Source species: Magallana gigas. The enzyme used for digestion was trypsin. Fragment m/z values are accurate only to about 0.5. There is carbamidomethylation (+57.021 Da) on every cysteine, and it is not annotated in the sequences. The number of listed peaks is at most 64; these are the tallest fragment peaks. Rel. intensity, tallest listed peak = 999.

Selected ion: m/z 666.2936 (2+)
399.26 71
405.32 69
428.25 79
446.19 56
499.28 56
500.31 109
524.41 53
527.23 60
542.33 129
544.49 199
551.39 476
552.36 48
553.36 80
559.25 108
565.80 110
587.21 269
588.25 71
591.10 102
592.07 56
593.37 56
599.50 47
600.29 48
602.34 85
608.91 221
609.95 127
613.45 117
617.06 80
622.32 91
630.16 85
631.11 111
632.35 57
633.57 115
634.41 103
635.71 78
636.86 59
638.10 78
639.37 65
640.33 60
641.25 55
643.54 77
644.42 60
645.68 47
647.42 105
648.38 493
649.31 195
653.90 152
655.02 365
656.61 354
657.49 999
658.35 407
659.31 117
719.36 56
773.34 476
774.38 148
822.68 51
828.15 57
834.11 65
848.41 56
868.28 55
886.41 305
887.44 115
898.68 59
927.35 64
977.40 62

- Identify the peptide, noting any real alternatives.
  DDSQLDASTHSR
Estimated probability: 99%

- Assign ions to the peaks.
  399.26,y3
446.19,b4
500.31,y4
542.33,b5-NH3 or y10-H2O²⁺
551.39,y10²⁺
559.25,b5
587.21,y5
588.25,y5 M+1
608.91,y11²⁺
657.49,p-H2O²⁺
658.35,y6
659.31,y6 M+1
773.34,y7
774.38,y7 M+1
886.41,y8
887.44,y8 M+1

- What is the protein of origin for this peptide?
  Diacylglycerol kinase (A0A8W8NDS3), residues 238 to 249; the same sequence is also encoded elsewhere (other genes: 3).